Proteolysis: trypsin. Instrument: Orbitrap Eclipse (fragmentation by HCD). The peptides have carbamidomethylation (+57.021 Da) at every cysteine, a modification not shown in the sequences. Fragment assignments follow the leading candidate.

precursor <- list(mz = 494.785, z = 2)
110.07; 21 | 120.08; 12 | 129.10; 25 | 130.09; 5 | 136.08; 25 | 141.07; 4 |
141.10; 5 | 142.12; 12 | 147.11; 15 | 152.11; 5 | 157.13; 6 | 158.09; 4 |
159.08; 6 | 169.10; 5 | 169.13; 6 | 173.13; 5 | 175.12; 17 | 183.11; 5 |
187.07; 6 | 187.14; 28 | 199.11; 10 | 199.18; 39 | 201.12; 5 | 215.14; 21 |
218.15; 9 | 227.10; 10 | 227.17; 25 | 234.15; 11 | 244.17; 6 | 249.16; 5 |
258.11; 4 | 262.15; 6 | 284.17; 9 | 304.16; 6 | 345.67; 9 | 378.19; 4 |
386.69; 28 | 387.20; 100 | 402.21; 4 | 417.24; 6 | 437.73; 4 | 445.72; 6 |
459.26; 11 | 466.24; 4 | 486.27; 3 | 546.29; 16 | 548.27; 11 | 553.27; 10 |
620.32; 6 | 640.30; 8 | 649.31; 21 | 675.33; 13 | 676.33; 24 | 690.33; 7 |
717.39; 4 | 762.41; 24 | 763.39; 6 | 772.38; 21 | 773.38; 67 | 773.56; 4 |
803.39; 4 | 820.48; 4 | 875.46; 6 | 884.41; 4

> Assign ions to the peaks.
a2 (199.18) | y1-H2O (129.10) | b2 (227.17) | y8 (762.41) | y7 (649.31) | y1 (147.11) | y6 (548.27) | y2 (234.15) | y1-NH3 (130.09) | y4-H2O (402.21) | p-NH3^2+ (486.27)

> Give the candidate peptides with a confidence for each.
ILITGAADSK
Assignment confidence: confident, 99%
Next best: nothing close

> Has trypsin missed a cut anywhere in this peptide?
Count: 0.

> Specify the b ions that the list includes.
b2.

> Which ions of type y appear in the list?
y1, y2, y6, y7 and y8.